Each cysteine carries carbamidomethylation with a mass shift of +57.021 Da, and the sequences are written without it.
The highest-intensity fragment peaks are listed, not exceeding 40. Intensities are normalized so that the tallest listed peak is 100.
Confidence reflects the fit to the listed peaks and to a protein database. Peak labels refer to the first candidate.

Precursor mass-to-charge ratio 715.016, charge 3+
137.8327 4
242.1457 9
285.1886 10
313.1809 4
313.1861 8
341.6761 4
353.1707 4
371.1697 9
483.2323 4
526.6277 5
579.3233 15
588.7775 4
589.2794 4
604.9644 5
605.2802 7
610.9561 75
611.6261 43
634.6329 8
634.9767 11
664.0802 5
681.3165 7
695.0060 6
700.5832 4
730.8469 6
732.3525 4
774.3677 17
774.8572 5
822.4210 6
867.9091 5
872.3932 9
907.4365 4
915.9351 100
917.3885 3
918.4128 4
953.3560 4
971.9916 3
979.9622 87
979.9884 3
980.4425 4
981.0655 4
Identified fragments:
242.1457: b(3)+
313.1861: b(4)+
371.1697: internal-PWS
579.3233: y(5)+
634.6329: y(16)+++
681.3165: y(11)++
730.8469: y(12)++
774.3677: y(13)++
822.4210: y(7)+
915.9351: y(15)++
979.9622: y(17)++
Best match: ALGAPWSVWTDHQDAFSVR, probability 0.90
Mods: none | Theoretical neutral mass: 2142.0283 Da | Matched intensity: 52% | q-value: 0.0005 | Residues the ladder does not order: A1-L2, P5-W6, W9-H12, Q13-D14, A15-R19

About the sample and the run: The sample was obtained from Candidatus Lokiarchaeum ossiferum. Conditions of this sample: material: formaldehyde-crosslinked cell lysate; treatment: IgG beads (control); extract: immunoprecipitation, on-bead digest. Digestion: trypsin. Measured on timsTOF HT.